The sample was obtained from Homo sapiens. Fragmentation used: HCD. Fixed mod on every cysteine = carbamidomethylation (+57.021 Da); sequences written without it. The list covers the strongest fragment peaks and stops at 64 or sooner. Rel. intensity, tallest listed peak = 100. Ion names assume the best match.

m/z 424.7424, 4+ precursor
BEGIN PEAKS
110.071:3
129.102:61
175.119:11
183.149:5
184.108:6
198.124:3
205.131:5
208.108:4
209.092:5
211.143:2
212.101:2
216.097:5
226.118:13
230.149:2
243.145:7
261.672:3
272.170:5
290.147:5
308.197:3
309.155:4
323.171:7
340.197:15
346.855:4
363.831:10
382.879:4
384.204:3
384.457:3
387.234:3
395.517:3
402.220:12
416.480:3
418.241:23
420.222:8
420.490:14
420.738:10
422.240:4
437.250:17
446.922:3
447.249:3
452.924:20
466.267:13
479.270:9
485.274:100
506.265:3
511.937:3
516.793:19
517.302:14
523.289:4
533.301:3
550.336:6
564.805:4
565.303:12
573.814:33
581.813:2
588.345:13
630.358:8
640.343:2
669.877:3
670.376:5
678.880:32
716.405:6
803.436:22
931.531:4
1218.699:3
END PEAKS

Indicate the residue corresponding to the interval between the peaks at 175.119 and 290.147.
The match is aspartate (D): gap 115.028, residue mass 115.027.

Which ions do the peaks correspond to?
175.119 y1
183.149 int. PI-CO
184.108 int. NP-CO
211.143 int. PI
212.101 int. NP
216.097 int. NT
226.118 b2-NH3
230.149 int. TK
243.145 b2
290.147 y2
308.197 int. PPI
309.155 int. NPP
323.171 b3-NH3
340.197 b3
382.879 y10(3+)
402.220 y7(2+)
418.241 y3
420.222 b4-NH3
420.490 precursor-NH3(4+)
420.738 precursor-NH3(4+) isotope
422.240 int. NPPI
437.250 b4
452.924 y12(3+)
466.267 y8(2+)
485.274 y13(3+)
516.793 y9(2+)
523.289 y14(3+)
550.336 b5
564.805 y10-H2O(2+)
565.303 y10-NH3(2+)
573.814 y10(2+)
581.813 b11-NH3(2+)
588.345 y5
630.358 y11(2+)
669.877 y12-H2O(2+)
678.880 y12(2+)
716.405 y6
803.436 y7
931.531 y8

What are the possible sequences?
KNPPINTKSQAVKDR
Reliability: firm